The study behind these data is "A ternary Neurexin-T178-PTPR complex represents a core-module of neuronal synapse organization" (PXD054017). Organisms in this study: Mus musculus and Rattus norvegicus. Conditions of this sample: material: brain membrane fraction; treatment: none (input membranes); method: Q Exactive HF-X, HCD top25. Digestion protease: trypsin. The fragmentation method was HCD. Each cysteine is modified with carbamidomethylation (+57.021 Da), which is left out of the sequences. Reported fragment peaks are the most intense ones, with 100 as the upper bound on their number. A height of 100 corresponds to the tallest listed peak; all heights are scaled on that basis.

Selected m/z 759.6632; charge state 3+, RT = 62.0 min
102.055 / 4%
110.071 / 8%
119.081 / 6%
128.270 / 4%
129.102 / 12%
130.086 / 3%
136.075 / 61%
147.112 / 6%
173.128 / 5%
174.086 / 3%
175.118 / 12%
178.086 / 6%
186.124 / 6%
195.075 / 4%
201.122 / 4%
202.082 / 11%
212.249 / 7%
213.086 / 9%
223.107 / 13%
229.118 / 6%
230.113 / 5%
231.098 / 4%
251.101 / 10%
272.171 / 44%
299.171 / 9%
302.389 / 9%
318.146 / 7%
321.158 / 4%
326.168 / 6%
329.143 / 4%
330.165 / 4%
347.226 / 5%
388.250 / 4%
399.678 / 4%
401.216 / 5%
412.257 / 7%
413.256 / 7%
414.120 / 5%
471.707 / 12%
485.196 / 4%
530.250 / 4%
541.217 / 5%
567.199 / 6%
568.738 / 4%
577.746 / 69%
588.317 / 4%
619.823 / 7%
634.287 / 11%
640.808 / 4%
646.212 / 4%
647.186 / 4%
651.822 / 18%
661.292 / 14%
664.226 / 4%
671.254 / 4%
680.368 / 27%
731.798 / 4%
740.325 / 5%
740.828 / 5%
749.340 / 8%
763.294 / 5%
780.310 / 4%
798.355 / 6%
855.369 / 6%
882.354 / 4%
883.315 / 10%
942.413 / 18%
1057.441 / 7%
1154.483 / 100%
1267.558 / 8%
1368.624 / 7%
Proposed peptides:
* YSNSDNVETIPN(+0.98)SGHMEEPR 0.99
Modified residues: deamidation on N12
Cleavages seen: 15 of 19
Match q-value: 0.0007
Protein match: Metabotropic glycine receptor (Gpr158, Q8C419)
Protein positions: 943-962
Assigned peaks:
mz,ion
175.118,y1
272.171,y2
401.216,y3
530.250,y4
661.292,y5
798.355,y6
399.678,y6++
855.369,y7
942.413,y8
471.707,y8++
1057.441,y9
1154.483,y10
577.746,y10++
1267.558,y11
634.287,y11++
1368.624,y12
749.340,y13++
251.101,b2
567.199,b5
780.310,b7
568.738,y10-H2O++
740.325,y13-H2O++
740.828,y13-NH3++
664.226,b6-NH3
763.294,b7-NH3
223.107,a2
174.086,internal SN-CO
201.122,internal VE-CO
202.082,internal SN
213.086,internal PN(+0.98)
229.118,internal VE
231.098,internal ET
326.168,internal IPN(+0.98)
329.143,internal DNV
330.165,internal VET
102.055,imm E
110.071,imm H
136.075,imm Y